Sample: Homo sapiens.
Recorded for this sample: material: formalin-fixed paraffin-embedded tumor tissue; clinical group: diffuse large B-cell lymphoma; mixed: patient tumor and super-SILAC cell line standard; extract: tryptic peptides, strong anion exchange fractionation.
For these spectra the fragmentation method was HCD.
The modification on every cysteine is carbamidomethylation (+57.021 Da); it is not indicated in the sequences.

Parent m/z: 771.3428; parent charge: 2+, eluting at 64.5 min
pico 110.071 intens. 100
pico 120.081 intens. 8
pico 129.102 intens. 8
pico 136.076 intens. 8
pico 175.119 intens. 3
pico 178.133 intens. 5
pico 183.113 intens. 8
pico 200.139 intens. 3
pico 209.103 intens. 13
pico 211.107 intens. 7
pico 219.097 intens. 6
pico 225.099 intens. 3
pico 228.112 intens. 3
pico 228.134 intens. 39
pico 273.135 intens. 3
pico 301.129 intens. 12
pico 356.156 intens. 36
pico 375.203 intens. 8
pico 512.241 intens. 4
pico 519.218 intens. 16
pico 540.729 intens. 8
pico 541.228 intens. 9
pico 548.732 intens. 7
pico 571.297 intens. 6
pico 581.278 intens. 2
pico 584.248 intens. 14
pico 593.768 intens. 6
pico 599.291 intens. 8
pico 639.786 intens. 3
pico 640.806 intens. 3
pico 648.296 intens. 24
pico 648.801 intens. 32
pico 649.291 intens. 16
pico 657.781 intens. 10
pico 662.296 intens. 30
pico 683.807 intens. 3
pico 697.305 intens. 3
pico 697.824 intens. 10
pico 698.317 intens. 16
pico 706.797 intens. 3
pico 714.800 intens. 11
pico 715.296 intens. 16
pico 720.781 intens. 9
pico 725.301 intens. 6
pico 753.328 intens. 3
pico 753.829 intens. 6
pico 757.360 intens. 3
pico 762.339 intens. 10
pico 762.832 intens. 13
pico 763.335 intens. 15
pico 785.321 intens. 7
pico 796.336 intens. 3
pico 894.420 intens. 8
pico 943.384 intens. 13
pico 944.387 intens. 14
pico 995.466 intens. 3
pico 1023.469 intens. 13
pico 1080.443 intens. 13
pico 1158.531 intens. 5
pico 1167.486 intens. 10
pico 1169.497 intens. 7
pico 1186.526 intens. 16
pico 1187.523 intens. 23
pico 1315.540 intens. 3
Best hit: LNFSHGTHEYHAE (0.99)
PTMs: none
Elemental formula: C68H92N20O22
Theoretical neutral mass: 1540.6695 Da
Error: +1.0 ppm
Explained intensity: 77%
Backbone bonds with an ion: 11 of 12
Organism: Homo sapiens
Observed mass: 1540.671 Da
Ion assignments:
219.097 y2
356.156 y3
519.218 y4
785.321 y6
943.384 y8
1080.443 y9
540.729 y9 2+
1167.486 y10
584.248 y10 2+
657.781 y11 2+
714.800 y12 2+
228.134 b2
375.203 b3
599.291 b5
757.360 b7
894.420 b8
1023.469 b9
512.241 b9 2+
1186.526 b10
593.768 b10 2+
662.296 b11 2+
697.824 b12 2+
211.107 b2-NH3
581.278 b5-H2O
1169.497 b10-NH3
200.139 a2
571.297 a5
995.466 a9
1158.531 a10
762.339 precursor-H2O 2+
762.832 precursor-NH3 2+
209.103 internal HA
225.099 internal SH
273.135 internal YH-CO
301.129 internal YH
110.071 imm(H)
120.081 imm(F)
136.076 imm(Y)
541.228 y9 2+ isotope
715.296 y12 2+ isotope
763.335 precursor-NH3 2+ isotope
944.387 y8 isotope
1187.523 b10 isotope